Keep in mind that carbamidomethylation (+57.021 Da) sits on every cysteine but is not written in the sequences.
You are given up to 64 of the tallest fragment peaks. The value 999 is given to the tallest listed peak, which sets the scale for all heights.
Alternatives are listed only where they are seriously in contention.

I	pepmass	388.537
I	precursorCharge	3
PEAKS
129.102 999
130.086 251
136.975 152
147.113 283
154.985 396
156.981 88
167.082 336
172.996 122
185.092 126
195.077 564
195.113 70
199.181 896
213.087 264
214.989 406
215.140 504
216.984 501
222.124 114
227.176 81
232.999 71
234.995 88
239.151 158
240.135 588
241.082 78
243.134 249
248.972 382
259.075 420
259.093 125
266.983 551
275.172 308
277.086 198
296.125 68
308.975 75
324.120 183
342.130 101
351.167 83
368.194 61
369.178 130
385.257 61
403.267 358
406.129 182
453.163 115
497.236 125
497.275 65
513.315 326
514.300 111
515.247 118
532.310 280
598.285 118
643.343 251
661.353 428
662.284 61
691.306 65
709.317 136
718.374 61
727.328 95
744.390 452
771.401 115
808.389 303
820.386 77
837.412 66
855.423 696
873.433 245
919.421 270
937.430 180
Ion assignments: y(1) +K (147.113), y(2) +Q (275.172), y(3) +K (403.267), y(4) +E (532.310), y(5) +E (661.353), y(6) +M[Oxidation] (808.389), y(7) +E (937.430), b(2) +LI (227.176), y(1)-H2O (129.102), y(1)-NH3 (130.086), y(3)-H2O (385.257), y(4)-H2O (514.300), y(5)-H2O (643.343), y(6)-CH4SO (744.390), y(7)-CH4SO (873.433), y(7)-H2O (919.421), a(2) (199.181), int. EM[Oxidation]E (406.129), int. EEKQ (515.247)
Ranking:
#1 LIEM[Oxidation]EEKQK: confident, 99%
Mods: oxidation on M4 | Chemical formula: C49H86N12O18S | Calculated monoisotopic mass: 1162.5904 Da | Bonds covered: 7 of 8 | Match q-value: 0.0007 | Specificity: one end was not made by the enzyme | Residues the ladder does not order: none

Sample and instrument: This one is from Caenorhabditis elegans. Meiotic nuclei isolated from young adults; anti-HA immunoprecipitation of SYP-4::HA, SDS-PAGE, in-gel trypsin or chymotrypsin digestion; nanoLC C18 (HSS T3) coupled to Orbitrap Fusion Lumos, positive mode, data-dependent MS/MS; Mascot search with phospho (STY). The sample: strain: syp-4::ha(ie29); gfp::cosa-1(meIs8); genotype: HA-tagged SYP-4, GFP-tagged COSA-1; material: meiotic nuclei from germline; time: young adult (48 hours after L1); medium: peptone-enriched nematode growth medium with E. coli OP50; treatment: bait: anti-HA antibody (SYP-4::HA); extract: anti-HA immunoprecipitation, in-gel digestion. The proteins were cleaved with chymotrypsin.